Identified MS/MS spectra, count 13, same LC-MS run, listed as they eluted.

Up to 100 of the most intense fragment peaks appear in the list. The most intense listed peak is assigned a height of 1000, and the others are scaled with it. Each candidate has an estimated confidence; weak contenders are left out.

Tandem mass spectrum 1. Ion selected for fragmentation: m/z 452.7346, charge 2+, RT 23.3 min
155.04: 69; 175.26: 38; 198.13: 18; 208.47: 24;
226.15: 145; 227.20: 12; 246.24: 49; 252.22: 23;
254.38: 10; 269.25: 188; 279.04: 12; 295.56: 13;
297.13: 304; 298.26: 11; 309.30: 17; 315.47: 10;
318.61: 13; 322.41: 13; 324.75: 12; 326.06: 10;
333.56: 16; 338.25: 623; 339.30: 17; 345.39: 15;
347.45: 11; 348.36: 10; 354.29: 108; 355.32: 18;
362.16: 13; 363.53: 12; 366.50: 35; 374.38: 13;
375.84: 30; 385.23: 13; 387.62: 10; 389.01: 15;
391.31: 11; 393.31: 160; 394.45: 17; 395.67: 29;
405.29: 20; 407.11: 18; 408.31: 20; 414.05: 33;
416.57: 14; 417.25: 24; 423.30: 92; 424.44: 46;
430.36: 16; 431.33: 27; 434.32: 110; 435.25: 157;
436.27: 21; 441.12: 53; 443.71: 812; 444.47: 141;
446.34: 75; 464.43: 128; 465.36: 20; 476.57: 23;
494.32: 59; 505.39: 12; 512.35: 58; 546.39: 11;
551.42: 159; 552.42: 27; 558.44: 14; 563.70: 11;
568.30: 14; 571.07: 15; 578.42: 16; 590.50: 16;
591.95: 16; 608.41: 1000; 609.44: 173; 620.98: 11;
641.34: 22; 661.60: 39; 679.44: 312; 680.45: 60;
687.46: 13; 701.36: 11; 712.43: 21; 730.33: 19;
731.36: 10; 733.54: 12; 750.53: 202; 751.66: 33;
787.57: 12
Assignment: GPAAGSAFAR, probability 0.99
What each peak is:
* 155.04 = b2+
* 175.26 = y1+
* 226.15 = b3+
* 246.24 = y2+
* 269.25 = a4+
* 297.13 = b4+
* 354.29 = b5+
* 355.32 = b5+ isotope
* 375.84 = y8++
* 393.31 = y3+
* 394.45 = y3+ isotope
* 423.30 = b6-H2O+
* 443.71 = parent-H2O++
* 446.34 = y4-H2O+
* 464.43 = y4+
* 465.36 = y4+ isotope
* 494.32 = b7-H2O+
* 512.35 = b7+
* 551.42 = y5+
* 552.42 = y5+ isotope
* 608.41 = y6+
* 609.44 = y6+ isotope
* 641.34 = b8-H2O+
* 679.44 = y7+
* 680.45 = y7+ isotope
* 712.43 = b9-H2O+
* 750.53 = y8+
* 751.66 = y8+ isotope

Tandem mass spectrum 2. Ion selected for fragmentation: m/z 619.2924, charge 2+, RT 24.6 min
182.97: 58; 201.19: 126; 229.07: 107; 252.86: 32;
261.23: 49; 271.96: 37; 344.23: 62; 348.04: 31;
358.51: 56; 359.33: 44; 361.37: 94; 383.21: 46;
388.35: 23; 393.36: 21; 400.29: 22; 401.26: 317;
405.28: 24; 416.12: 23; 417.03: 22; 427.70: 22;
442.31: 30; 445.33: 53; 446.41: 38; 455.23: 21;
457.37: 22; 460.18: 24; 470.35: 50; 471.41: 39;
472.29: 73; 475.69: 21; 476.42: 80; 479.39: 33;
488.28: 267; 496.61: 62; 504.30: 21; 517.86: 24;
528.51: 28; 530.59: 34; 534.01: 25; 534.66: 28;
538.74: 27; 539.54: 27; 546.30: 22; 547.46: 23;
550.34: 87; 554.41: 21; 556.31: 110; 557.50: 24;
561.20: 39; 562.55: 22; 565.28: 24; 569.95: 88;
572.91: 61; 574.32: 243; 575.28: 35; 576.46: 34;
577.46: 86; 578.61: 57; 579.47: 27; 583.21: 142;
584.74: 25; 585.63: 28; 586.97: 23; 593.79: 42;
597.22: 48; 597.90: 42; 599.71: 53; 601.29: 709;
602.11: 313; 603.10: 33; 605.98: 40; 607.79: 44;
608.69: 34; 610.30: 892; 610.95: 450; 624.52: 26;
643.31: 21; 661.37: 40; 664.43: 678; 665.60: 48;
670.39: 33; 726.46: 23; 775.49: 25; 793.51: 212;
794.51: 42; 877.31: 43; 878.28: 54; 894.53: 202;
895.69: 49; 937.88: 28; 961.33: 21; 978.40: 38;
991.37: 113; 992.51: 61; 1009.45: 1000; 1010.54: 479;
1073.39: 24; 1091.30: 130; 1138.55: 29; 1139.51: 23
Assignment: VEDTESTDTLK, probability 0.99
What each peak is:
* 201.19 = a2+
* 229.07 = b2+
* 344.23 = b3+
* 361.37 = y3+
* 445.33 = b4+
* 476.42 = y4+
* 556.31 = b5-H2O+
* 557.50 = b5-H2O+ isotope
* 569.95 = y10++
* 574.32 = b5+
* 575.28 = b5+ isotope
* 577.46 = y5+
* 610.30 = parent-H2O++
* 643.31 = b6-H2O+
* 661.37 = b6+
* 664.43 = y6+
* 665.60 = y6+ isotope
* 775.49 = y7-H2O+
* 793.51 = y7+
* 794.51 = y7+ isotope
* 894.53 = y8+
* 895.69 = y8+ isotope
* 978.40 = b9+
* 1009.45 = y9+
* 1010.54 = y9+ isotope
* 1138.55 = y10+
* 1139.51 = y10+ isotope

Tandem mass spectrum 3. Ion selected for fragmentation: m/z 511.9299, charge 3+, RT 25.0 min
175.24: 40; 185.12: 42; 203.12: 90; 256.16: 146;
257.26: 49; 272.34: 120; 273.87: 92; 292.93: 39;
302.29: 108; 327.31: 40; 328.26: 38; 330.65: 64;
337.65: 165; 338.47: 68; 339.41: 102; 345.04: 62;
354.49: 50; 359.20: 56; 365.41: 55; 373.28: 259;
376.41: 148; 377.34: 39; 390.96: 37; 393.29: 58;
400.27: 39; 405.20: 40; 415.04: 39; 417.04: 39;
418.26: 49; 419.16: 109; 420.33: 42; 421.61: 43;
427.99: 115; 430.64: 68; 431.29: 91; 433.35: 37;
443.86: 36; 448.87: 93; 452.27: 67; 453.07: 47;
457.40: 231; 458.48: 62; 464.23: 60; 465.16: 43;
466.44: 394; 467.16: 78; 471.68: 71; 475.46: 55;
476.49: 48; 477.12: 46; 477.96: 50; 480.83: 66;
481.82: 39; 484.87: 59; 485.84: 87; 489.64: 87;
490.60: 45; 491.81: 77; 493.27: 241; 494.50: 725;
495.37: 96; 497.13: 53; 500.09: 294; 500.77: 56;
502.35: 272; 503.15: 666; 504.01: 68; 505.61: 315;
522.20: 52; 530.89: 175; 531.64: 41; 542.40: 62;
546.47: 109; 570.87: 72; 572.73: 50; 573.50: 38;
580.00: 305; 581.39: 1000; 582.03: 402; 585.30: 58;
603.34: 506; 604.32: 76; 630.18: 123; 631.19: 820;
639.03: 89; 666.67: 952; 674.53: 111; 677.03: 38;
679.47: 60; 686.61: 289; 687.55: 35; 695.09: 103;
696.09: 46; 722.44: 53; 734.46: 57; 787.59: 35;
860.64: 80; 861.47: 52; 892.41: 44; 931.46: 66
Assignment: DSAVTEKEAGGITQK, probability 0.99
What each peak is:
* 185.12 = b2-H2O+
* 203.12 = b2+
* 256.16 = b3-H2O+
* 273.87 = y5++
* 302.29 = y6++ or b6++
* 337.65 = y7++
* 373.28 = b4+
* 376.41 = y3+
* 377.34 = y3+ isotope
* 457.40 = b9-H2O++ or y9-H2O++
* 466.44 = b9++ or y9++
* 485.84 = b10-H2O++
* 530.89 = y10++
* 546.47 = y5+
* 580.00 = b12++
* 581.39 = y11++
* 603.34 = b6+
* 604.32 = b6+ isotope
* 631.19 = y12++
* 666.67 = y13++
* 674.53 = y7+
* 931.46 = b9+

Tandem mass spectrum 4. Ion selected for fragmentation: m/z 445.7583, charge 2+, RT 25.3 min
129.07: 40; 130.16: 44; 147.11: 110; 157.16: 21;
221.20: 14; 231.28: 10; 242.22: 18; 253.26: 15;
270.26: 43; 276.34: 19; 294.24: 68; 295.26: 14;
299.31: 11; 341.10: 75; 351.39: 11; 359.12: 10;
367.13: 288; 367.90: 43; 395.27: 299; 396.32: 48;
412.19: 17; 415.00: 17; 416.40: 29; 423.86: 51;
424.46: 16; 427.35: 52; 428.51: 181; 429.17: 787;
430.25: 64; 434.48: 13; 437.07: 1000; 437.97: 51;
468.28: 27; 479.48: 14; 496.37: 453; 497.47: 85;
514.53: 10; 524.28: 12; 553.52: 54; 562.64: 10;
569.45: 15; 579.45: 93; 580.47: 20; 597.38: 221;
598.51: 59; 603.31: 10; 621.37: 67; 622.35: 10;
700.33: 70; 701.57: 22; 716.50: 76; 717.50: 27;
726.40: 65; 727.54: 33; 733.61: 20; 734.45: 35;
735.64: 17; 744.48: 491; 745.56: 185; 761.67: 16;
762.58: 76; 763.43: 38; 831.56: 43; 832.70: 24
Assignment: RLPETFK, probability 0.99
What each peak is:
* 130.16 = y1-NH3+
* 147.11 = y1+
* 270.26 = b2+
* 294.24 = y2+
* 367.13 = b3+
* 395.27 = y3+
* 396.32 = y3+ isotope
* 437.07 = parent-H2O++
* 496.37 = b4+
* 497.47 = b4+ isotope
* 579.45 = b5-H2O+
* 580.47 = b5-H2O+ isotope
* 597.38 = b5+
* 598.51 = b5+ isotope
* 621.37 = y5+
* 622.35 = y5+ isotope
* 726.40 = b6-H2O+
* 734.45 = y6+
* 735.64 = y6+ isotope
* 744.48 = b6+
* 745.56 = b6+ isotope

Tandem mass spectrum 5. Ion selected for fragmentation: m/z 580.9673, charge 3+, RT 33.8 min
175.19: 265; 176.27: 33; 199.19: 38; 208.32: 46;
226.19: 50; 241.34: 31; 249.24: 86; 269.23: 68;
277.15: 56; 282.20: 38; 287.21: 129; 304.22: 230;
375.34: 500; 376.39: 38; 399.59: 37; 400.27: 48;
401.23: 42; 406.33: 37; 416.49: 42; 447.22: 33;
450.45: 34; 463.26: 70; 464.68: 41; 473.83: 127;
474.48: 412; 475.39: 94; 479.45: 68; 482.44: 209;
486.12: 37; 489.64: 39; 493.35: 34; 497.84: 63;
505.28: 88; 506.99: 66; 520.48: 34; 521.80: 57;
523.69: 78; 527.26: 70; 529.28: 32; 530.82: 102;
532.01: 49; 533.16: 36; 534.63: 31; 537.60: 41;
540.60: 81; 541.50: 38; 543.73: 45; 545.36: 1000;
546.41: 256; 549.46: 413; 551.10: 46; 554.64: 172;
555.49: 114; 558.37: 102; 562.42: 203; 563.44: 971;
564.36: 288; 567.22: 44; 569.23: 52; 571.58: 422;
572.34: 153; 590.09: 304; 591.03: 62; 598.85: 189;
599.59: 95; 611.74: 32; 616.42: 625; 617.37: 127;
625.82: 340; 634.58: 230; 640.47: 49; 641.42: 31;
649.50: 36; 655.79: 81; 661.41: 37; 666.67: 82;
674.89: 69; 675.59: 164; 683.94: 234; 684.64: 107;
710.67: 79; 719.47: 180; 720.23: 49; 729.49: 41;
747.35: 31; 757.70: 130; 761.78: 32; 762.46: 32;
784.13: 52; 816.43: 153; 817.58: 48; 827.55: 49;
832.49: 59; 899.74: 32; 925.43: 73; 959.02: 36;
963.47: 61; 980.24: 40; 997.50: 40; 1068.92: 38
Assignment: VKNGPNEGESLAAVAER, probability 0.99
What each peak is:
* 175.19 = y1+
* 287.21 = y2-NH3+
* 304.22 = y2+
* 375.34 = y3+
* 376.39 = y3+ isotope
* 463.26 = b9++
* 474.48 = y4+
* 475.39 = y4+ isotope
* 545.36 = y5+
* 546.41 = y5+ isotope
* 563.44 = b11++
* 590.09 = b12-H2O++
* 598.85 = b12++
* 616.42 = y6+
* 617.37 = y6+ isotope
* 634.58 = b13++
* 683.94 = b14++
* 719.47 = b15++
* 729.49 = y7+
* 757.70 = y15++
* 816.43 = y8+
* 817.58 = y8+ isotope
* 925.43 = b9+

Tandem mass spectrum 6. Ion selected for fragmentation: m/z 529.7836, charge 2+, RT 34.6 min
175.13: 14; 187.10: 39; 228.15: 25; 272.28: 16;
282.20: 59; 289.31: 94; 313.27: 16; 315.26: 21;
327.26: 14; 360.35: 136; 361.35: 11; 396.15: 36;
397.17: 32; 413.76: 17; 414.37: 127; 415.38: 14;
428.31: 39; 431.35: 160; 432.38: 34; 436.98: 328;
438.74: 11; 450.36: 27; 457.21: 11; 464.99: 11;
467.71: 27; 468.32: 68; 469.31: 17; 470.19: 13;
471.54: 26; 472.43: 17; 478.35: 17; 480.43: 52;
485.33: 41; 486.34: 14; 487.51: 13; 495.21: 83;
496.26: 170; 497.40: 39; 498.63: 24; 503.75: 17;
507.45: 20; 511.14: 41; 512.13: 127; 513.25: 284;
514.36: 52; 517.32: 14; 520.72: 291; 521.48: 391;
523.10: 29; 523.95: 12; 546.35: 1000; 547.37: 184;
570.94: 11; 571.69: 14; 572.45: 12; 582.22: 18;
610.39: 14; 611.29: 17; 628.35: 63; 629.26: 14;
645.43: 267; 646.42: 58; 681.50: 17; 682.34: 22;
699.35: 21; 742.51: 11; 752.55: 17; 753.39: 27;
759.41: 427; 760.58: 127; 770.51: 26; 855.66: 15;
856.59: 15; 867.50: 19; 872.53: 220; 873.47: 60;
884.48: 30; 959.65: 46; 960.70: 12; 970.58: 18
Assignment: VSLNVDAANR, probability 0.99
What each peak is:
* 187.10 = b2+
* 282.20 = b3-H2O+
* 289.31 = y2+
* 360.35 = y3+
* 361.35 = y3+ isotope
* 414.37 = b4+
* 415.38 = b4+ isotope
* 431.35 = y4+
* 432.38 = y4+ isotope
* 436.98 = y8++
* 480.43 = y9++
* 495.21 = b5-H2O+
* 496.26 = b5-NH3+
* 497.40 = b5-NH3+ isotope
* 513.25 = b5+
* 514.36 = b5+ isotope
* 520.72 = parent-H2O++
* 546.35 = y5+
* 547.37 = y5+ isotope
* 645.43 = y6+
* 646.42 = y6+ isotope
* 682.34 = b7-NH3+
* 699.35 = b7+
* 753.39 = b8-NH3+
* 759.41 = y7+
* 760.58 = y7+ isotope
* 770.51 = b8+
* 872.53 = y8+
* 873.47 = y8+ isotope
* 884.48 = b9+
* 959.65 = y9+
* 960.70 = y9+ isotope

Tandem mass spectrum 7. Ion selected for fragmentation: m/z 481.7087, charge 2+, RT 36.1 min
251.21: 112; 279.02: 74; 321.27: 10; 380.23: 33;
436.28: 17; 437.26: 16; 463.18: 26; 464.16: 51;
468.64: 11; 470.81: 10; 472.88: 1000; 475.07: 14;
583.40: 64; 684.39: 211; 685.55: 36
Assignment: DYTFDSSK, probability 0.99
What each peak is:
* 251.21 = a2+
* 321.27 = y3+
* 380.23 = b3+
* 472.88 = parent-H2O++
* 583.40 = y5+
* 684.39 = y6+
* 685.55 = y6+ isotope

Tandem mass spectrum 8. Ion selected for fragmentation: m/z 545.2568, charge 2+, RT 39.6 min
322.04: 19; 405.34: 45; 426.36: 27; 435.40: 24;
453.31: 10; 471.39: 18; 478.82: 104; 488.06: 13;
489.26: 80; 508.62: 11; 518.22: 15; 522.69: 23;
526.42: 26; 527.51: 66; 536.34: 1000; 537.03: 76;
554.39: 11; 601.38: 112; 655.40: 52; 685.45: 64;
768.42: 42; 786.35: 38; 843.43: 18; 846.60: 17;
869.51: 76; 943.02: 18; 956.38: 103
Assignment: GYTLTDEYK, probability 0.95
What each peak is:
* 426.36 = y7-H2O++
* 655.40 = y5+
* 768.42 = y6+
* 869.51 = y7+

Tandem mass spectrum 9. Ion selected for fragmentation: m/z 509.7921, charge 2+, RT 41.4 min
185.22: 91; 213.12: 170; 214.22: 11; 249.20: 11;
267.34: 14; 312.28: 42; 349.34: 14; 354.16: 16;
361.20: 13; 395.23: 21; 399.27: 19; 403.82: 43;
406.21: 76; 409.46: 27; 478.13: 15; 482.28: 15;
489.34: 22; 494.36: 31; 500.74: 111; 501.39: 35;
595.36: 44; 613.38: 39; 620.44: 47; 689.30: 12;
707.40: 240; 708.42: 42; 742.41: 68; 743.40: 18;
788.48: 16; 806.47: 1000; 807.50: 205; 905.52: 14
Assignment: IVVSLTGSDK, probability 0.99
What each peak is:
* 185.22 = a2+
* 213.12 = b2+
* 312.28 = b3+
* 399.27 = b4+
* 403.82 = y8++
* 406.21 = y4+
* 489.34 = y5-H2O+
* 494.36 = b5-H2O+
* 500.74 = parent-H2O++
* 595.36 = b6-H2O+
* 613.38 = b6+
* 620.44 = y6+
* 707.40 = y7+
* 708.42 = y7+ isotope
* 788.48 = y8-H2O+
* 806.47 = y8+
* 807.50 = y8+ isotope

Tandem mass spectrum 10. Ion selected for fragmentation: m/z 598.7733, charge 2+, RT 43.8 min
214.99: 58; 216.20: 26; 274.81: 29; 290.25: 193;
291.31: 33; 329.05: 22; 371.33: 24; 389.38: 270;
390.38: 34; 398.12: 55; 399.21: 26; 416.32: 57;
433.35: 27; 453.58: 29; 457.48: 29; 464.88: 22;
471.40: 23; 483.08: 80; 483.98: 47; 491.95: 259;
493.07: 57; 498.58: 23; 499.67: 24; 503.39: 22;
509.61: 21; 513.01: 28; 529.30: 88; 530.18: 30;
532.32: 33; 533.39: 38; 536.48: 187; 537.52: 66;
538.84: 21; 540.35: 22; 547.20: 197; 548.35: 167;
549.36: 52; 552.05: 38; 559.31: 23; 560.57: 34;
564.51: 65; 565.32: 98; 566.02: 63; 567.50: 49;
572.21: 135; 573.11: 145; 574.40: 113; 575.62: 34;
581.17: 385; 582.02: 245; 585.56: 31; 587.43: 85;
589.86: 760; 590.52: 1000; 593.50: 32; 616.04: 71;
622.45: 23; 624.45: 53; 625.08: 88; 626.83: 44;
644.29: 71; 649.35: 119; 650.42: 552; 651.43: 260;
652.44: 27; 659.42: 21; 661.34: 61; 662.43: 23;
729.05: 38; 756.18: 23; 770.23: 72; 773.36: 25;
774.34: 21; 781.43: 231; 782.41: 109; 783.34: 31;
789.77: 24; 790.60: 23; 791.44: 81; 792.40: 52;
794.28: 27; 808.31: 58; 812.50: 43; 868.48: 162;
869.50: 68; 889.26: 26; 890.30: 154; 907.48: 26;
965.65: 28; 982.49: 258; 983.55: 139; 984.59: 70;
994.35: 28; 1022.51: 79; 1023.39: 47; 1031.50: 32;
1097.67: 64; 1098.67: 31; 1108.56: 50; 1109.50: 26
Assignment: VDNSMNFVDR, probability 0.99
What each peak is:
* 290.25 = y2+
* 371.33 = y3-H2O+
* 389.38 = y3+
* 390.38 = y3+ isotope
* 416.32 = b4+
* 491.95 = y8++
* 529.30 = b5-H2O+
* 536.48 = y4+
* 537.52 = y4+ isotope
* 547.20 = b5+
* 589.86 = parent-H2O++
* 644.29 = b6-NH3+
* 650.42 = y5+
* 651.43 = y5+ isotope
* 661.34 = b6+
* 662.43 = b6+ isotope
* 781.43 = y6+
* 782.41 = y6+ isotope
* 791.44 = b7-NH3+
* 792.40 = b7-NH3+ isotope
* 808.31 = b7+
* 868.48 = y7+
* 869.50 = y7+ isotope
* 907.48 = b8+
* 982.49 = y8+
* 983.55 = y8+ isotope
* 1022.51 = b9+
* 1023.39 = b9+ isotope

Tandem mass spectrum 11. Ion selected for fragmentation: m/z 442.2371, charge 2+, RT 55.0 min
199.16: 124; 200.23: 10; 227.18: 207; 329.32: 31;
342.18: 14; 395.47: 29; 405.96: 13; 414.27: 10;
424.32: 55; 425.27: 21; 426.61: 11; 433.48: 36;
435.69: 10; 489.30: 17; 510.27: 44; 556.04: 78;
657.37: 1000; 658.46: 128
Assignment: LIFDYGR, probability 0.98
What each peak is:
* 199.16 = a2+
* 227.18 = b2+
* 329.32 = y5++
* 433.48 = parent-H2O++
* 489.30 = b4+
* 510.27 = y4+
* 657.37 = y5+
* 658.46 = y5+ isotope

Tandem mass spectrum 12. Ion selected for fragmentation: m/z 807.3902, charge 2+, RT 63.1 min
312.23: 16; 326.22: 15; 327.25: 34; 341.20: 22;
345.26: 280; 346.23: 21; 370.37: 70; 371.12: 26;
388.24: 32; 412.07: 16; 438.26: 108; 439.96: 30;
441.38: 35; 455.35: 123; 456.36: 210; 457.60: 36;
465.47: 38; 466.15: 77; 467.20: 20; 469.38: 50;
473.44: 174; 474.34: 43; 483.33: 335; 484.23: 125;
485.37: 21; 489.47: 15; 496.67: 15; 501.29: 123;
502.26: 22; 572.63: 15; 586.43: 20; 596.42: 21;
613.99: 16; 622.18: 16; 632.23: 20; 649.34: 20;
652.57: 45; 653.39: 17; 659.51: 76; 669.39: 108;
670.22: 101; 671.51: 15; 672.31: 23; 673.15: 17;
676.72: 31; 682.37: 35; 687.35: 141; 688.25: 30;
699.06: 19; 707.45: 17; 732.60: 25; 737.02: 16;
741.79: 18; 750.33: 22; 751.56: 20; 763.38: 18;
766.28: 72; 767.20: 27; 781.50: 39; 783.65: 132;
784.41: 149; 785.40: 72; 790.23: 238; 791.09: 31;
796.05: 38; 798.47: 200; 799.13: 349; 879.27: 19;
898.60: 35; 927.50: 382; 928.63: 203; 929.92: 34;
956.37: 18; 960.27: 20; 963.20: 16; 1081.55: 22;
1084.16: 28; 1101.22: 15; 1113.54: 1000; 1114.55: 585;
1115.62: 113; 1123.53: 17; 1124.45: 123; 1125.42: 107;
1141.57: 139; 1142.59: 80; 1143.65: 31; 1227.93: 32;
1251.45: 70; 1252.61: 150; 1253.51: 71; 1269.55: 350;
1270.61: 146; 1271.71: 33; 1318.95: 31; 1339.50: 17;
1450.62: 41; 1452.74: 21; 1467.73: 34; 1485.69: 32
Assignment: DGNTIWNPGWQPTK, probability 0.99
What each peak is:
* 327.25 = y3-H2O+
* 345.26 = y3+
* 371.12 = b4-NH3+
* 388.24 = b4+
* 455.35 = y4-H2O+ or y8-H2O++
* 456.36 = y4-NH3+
* 473.44 = y4+
* 474.34 = y4+ isotope
* 483.33 = b5-H2O+
* 501.29 = b5+
* 502.26 = b5+ isotope
* 669.39 = b6-H2O+
* 687.35 = b6+
* 688.25 = b6+ isotope
* 784.41 = b7-NH3+
* 785.40 = b7-NH3+ isotope
* 798.47 = parent-H2O++
* 927.50 = y8+
* 928.63 = y8+ isotope
* 1113.54 = y9+
* 1114.55 = y9+ isotope
* 1124.45 = b10-NH3+
* 1125.42 = b10-NH3+ isotope
* 1141.57 = b10+
* 1142.59 = b10+ isotope
* 1252.61 = b11-NH3+
* 1253.51 = b11-NH3+ isotope
* 1269.55 = b11+
* 1270.61 = b11+ isotope
* 1450.62 = b13-NH3+
* 1467.73 = b13+

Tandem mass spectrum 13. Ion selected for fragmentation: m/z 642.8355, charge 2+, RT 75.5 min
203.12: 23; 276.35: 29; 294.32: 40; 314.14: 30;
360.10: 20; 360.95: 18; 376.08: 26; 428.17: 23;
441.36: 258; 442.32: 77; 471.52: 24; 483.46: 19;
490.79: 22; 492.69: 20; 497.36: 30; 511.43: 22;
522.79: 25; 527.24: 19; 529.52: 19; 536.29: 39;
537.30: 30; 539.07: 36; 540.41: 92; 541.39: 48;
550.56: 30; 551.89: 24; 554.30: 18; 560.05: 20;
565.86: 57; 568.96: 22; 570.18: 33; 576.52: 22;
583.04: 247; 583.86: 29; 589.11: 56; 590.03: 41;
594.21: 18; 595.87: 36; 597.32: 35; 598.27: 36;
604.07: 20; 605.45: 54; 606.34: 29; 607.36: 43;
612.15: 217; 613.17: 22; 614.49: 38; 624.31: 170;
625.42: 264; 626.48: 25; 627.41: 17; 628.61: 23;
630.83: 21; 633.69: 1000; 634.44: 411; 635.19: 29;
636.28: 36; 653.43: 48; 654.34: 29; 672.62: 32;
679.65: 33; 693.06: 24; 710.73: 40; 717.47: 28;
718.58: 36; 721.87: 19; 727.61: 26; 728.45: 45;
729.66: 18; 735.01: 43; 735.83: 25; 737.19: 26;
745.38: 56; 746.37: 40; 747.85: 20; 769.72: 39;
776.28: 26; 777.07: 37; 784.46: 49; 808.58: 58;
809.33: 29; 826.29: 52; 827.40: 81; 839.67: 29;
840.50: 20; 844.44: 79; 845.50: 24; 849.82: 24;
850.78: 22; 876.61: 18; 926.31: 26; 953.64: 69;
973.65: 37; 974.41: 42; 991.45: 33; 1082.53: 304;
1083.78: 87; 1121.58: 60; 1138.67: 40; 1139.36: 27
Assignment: TTENWLVFFK, probability 0.99
What each peak is:
* 203.12 = b2+
* 294.32 = y2+
* 314.14 = b3-H2O+
* 428.17 = b4-H2O+
* 441.36 = y3+
* 442.32 = y3+ isotope
* 540.41 = y4+
* 633.69 = parent-H2O++
* 653.43 = y5+
* 728.45 = b6-NH3+
* 745.38 = b6+
* 827.40 = b7-NH3+
* 844.44 = b7+
* 845.50 = b7+ isotope
* 953.64 = y7+
* 974.41 = b8-NH3+
* 991.45 = b8+
* 1082.53 = y8+
* 1121.58 = b9-NH3+
* 1138.67 = b9+

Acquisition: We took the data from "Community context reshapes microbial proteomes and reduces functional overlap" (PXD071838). Seven gut bacterial species were grown in YCFA medium with wheat straw fiber or fructose as single cultures, pairwise cultures and four-member consortia to test how community partners reshape each species' proteome. Cell pellets and culture supernatants were profiled by GeLC-MS/MS or fractionated shotgun proteomics. Enzyme used for proteolysis: trypsin. The fragmentation method was CID. Low-resolution MS/MS; allow 0.5 m/z on fragment masses.